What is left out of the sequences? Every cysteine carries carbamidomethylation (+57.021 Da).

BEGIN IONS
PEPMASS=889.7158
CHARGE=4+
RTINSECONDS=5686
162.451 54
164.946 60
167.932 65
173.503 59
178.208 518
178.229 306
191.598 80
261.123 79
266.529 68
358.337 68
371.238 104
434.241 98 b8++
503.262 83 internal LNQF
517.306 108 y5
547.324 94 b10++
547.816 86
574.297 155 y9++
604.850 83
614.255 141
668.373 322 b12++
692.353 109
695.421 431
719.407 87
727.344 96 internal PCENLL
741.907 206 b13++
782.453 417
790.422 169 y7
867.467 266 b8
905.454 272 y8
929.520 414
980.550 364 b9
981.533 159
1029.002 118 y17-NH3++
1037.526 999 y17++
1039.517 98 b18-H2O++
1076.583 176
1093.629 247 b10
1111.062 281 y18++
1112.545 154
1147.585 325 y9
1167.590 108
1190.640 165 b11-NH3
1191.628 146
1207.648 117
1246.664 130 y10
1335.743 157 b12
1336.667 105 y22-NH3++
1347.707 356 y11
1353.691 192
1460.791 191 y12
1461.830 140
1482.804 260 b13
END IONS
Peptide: LSQERPGVLLNQFPCENLLTVK(+114.04)DCLASIAR, probability 90%
PTMs: a diglycine remnant of ubiquitin on K22 | Formula: C153H255N45O48S2 | Calculated mass: 3554.8338 Da | Explained intensity: 56% | Organism: Homo sapiens | Neutral mass: 3554.834 Da | Order not fixed by the main ion series: L1-V8, N11-Q12, P14-L18, C24-L25, A26-R30

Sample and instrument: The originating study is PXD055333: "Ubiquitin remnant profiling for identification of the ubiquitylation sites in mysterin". Organism of origin: Homo sapiens. Sample conditions: strain: HEK293T; material: cells; genotype: mysterin RING finger and RZ finger mutant (H4014N/H4509A) overexpression; extract: K-ε-GG ubiquitin remnant peptide enrichment. Proteins were digested with trypsin. Spectra from Orbitrap Fusion Lumos, fragmentation method HCD.